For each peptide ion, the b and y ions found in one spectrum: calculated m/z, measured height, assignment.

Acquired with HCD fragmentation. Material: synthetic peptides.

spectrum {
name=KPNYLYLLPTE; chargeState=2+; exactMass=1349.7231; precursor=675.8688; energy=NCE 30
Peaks
148.060=4 <y1>, 226.155=2 <b2>, 249.108=18 <y2>, 346.161=100 <y3>, 459.245=6 <y4>, 616.345=5 <b5>, 779.409=8 <b6>, 892.493=22 <b7>,
1005.577=65 <b8>
}

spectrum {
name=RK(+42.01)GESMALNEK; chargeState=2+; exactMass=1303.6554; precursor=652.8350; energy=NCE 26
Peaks
147.113=40 <y1>, 276.155=34 <y2>, 366.179=2 <b6^2+>, 390.198=42 <y3>, 401.697=20 <b7^2+>, 458.239=17 <b8^2+>, 503.282=19 <y4>, 513.278=11 <b4>,
515.261=7 <b9^2+>, 574.320=11 <y5>, 579.782=26 <b10^2+>, 600.310=8 <b5>, 705.360=1 <y6>, 731.350=29 <b6>, 792.392=8 <y7>, 802.388=70 <b7>,
915.472=100 <b8>, 1029.515=61 <b9>, 1148.562=6 <y10>, 1158.557=54 <b10>
}

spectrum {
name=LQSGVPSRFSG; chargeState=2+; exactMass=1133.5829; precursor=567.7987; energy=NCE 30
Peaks
163.071=1 <y2>, 242.150=44 <b2>, 325.666=6 <y6^2+>, 329.182=5 <b3>, 386.203=3 <b4>, 485.272=6 <b5>, 650.326=89 <y6>, 749.394=4 <y7>,
806.416=18 <y8>, 893.448=100 <y9>, 1021.506=3 <y10>
}

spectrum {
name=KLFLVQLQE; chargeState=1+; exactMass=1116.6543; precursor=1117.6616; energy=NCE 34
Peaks
148.060=4 <y1>, 242.186=9 <b2>, 276.119=16 <y2>, 389.203=12 <y3>, 389.255=22 <b3>, 502.339=60 <b4>, 517.262=8 <y4>, 601.407=100 <b5>,
729.466=62 <b6>, 842.550=58 <b7>, 970.608=20 <b8>
}

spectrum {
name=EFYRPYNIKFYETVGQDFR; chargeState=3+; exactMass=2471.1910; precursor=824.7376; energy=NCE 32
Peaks
175.119=13 <y1>, 277.118=6 <b2>, 283.140=13 <y4^2+>, 322.187=100 <y2>, 437.214=3 <y3>, 440.182=3 <b3>, 485.725=2 <b7^2+>, 565.273=5 <y4>,
596.283=16 <b4>, 606.314=3 <b9^2+>, 622.294=44 <y5>, 679.848=29 <b10^2+>, 695.344=4 <y11^2+>, 721.363=30 <y6>, 761.380=8 <b11^2+>, 822.410=61 <y7>,
825.901=3 <b12^2+>, 856.399=10 <b6>, 876.425=3 <b13^2+>, 938.965=3 <y15^2+>, 951.453=53 <y8>, 954.470=4 <b15^2+>, 970.442=61 <b7>, 1076.013=3 <b17^2+>,
1083.526=59 <b8>, 1114.516=76 <y9>, 1211.621=27 <b9>, 1261.585=65 <y10>, 1358.689=6 <b10>, 1389.680=9 <y11>, 1502.764=3 <y12>
}

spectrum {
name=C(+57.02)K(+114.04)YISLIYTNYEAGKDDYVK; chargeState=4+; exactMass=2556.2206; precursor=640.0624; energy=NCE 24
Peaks
147.113=3 <y1>, 383.681=2 <b5^2+>, 440.223=6 <b6^2+>, 496.765=1 <b7^2+>, 522.575=9 <y13^3+>, 524.271=1 <y4>, 560.270=5 <y14^3+>, 566.239=2 <b3>,
594.283=3 <y10^2+>, 640.317=33 <b15^3+>, 651.304=11 <y11^2+>, 679.323=4 <b4>, 701.828=39 <y12^2+>, 766.355=10 <b5>, 767.374=4 <b11^2+>, 783.360=100 <y13^2+>,
824.415=3 <y7>, 831.895=1 <b12^2+>, 839.902=34 <y14^2+>, 879.439=38 <b6>, 895.452=4 <y8>, 896.444=7 <y15^2+>, 939.960=4 <y16^2+>, 992.523=10 <b7>,
1024.495=2 <y9>, 1187.558=1 <y10>, 1301.601=1 <y11>
}

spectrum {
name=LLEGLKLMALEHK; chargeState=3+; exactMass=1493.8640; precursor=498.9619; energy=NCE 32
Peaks
147.113=13 <y1>, 227.175=37 <b2>, 263.653=1 <y4^2+>, 284.172=40 <y2>, 299.171=1 <y5^2+>, 356.218=2 <b3>, 413.214=11 <y3>, 421.234=2 <y7^2+>,
485.281=16 <y8^2+>, 526.298=14 <y4>, 541.823=4 <y9^2+>, 570.334=35 <y10^2+>, 597.336=32 <y5>, 634.855=100 <y11^2+>, 654.419=4 <b6>, 691.397=55 <y12^2+>,
728.376=42 <y6>, 767.503=5 <b7>, 841.460=48 <y7>, 969.555=19 <y8>, 1082.639=1 <y9>, 1139.661=3 <y10>
}

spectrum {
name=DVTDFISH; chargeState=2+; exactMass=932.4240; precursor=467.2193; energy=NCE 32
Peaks
156.077=71 <y1>, 215.103=31 <b2>, 243.109=100 <y2>, 252.134=2 <y4^2+>, 356.193=17 <y3>, 503.261=24 <y4>, 618.288=16 <y5>, 719.336=46 <y6>
}

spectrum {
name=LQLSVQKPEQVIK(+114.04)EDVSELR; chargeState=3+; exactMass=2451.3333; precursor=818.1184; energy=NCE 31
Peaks
175.119=10 <y1>, 242.150=100 <b2>, 288.203=13 <y2>, 355.234=17 <b3>, 417.246=2 <y3>, 442.266=4 <b4>, 504.278=16 <y4>, 541.334=2 <b5>,
545.280=17 <y8^2+>, 576.325=5 <b10^2+>, 601.822=14 <y9^2+>, 603.346=20 <y5>, 625.859=4 <b11^2+>, 651.357=4 <y10^2+>, 718.373=25 <y6>, 803.470=3 <b13^2+>,
828.434=16 <y13^2+>, 847.416=46 <y7>, 892.481=25 <y14^2+>, 956.510=13 <y15^2+>, 1006.045=18 <y16^2+>, 1049.561=57 <y17^2+>, 1089.553=44 <y8>, 1106.103=70 <y18^2+>,
1151.642=6 <b10>, 1202.638=23 <y9>, 1250.710=8 <b11>, 1301.706=8 <y10>, 1363.794=5 <b12>, 1655.860=19 <y13>
}

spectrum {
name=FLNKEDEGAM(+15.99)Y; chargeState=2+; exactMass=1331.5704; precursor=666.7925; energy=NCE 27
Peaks
182.081=27 <y1>, 261.160=39 <b2>, 329.117=92 <y2>, 375.203=12 <b3>, 400.154=8 <y3>, 438.709=1 <b7^2+>, 457.175=7 <y4>, 467.219=17 <b8^2+>,
502.738=32 <b9^2+>, 576.255=18 <b10^2+>, 586.218=4 <y5>, 593.258=4 <y10^2+>, 632.340=11 <b5>, 701.245=2 <y6>, 747.367=17 <b6>, 830.287=2 <y7>,
876.410=22 <b7>, 933.431=28 <b8>, 958.382=10 <y8>, 1004.468=100 <b9>, 1072.425=56 <y9>, 1151.504=17 <b10>, 1185.509=7 <y10>
}

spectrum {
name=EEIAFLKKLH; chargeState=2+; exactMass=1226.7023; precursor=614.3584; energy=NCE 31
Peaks
156.077=100 <y1>, 259.092=55 <b2>, 269.161=15 <y2>, 372.177=16 <b3>, 393.255=10 <y6^2+>, 397.256=16 <y3>, 428.774=19 <y7^2+>, 443.214=8 <b4>,
485.316=26 <y8^2+>, 525.351=18 <y4>, 536.824=1 <b9^2+>, 549.837=7 <y9^2+>, 590.282=5 <b5>, 638.435=19 <y5>, 703.366=2 <b6>, 785.503=24 <y6>,
856.540=28 <y7>, 959.556=5 <b8>, 969.624=7 <y8>, 1072.640=11 <b9>
}